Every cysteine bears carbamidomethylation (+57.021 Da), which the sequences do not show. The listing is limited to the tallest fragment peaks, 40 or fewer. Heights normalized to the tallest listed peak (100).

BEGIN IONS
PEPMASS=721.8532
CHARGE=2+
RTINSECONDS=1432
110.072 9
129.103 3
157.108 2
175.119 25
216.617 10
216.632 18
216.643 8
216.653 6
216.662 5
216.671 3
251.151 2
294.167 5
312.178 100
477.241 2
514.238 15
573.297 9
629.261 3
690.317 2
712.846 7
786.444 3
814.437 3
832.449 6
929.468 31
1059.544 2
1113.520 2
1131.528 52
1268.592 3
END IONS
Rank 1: STLRDQIN[+0.9840]SDHR
Match confidence: fairly high
Next best: -
Modified residues: deamidation on N8 | Monoisotopic mass: 1441.6910 Da | Explained intensity: 80% | Cleavages seen: 5 of 11 | Protein match: Splicing factor 3A subunit 3 (SF3A3, Q12874) | Location: 31-42
Fragment annotation:
110.072,immonium H
157.108,y1-H2O
175.119,y1
294.167,y2-H2O
312.178,y2
514.238,y4
573.297,b5
629.261,y5
712.846,precursor-H2O++
786.444,a7
814.437,b7
929.468,b8
1113.520,b10-H2O
1131.528,b10
1268.592,b11

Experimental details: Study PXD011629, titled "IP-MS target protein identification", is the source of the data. Conditions of this sample: material: SDS-PAGE gel band of immunoprecipitate; treatment: immunoprecipitation with monoclonal antibody; extract: antibody pull-down, in-gel digest. Digestion protease: trypsin. For these spectra the fragmentation method was HCD.